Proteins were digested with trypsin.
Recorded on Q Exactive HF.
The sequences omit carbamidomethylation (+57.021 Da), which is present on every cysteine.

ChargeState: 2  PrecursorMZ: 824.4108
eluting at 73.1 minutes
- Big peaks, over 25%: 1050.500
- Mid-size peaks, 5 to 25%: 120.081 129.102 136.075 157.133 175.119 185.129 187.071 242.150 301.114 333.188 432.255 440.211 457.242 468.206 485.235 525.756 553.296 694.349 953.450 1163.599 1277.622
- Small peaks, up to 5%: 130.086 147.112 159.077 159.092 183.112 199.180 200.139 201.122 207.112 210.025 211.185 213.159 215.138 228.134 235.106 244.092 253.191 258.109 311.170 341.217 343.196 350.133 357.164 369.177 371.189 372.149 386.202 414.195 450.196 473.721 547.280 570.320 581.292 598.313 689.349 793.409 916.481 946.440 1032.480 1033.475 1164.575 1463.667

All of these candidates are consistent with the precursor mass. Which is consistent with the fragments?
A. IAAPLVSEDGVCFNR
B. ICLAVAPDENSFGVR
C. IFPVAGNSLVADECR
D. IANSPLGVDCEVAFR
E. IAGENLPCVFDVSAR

Answer: E
b and y ions with a match: 3 for A, 1 for B, 1 for C, 4 for D and 17 for E.

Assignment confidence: near certain
Assignments: 120.08 is imm(F), 157.13 is a2, 159.08 is internal SA, 175.12 is y1, 185.13 is b2, 187.07 is internal GE, 200.14 is internal NL-CO, 228.13 is internal NL, 242.15 is b3, 244.09 is internal EN, 258.11 is internal AGE, 301.11 is internal GEN, 333.19 is y3, 343.20 is a4, 371.19 is b4, 372.15 is internal AGEN, 414.20 is internal GENL, 432.26 is y4, 457.24 is a5, 468.21 is b5-NH3, 485.24 is b5, 525.76 is y9^2, 547.28 is y5, 570.32 is a6, 581.29 is b6-NH3, 598.31 is b6, 694.35 is y6, 793.41 is y7, 953.45 is y8, 1032.48 is y9-H2O, 1033.48 is y9-NH3, 1050.50 is y9, 1163.60 is y10, 1277.62 is y11, 1463.67 is y13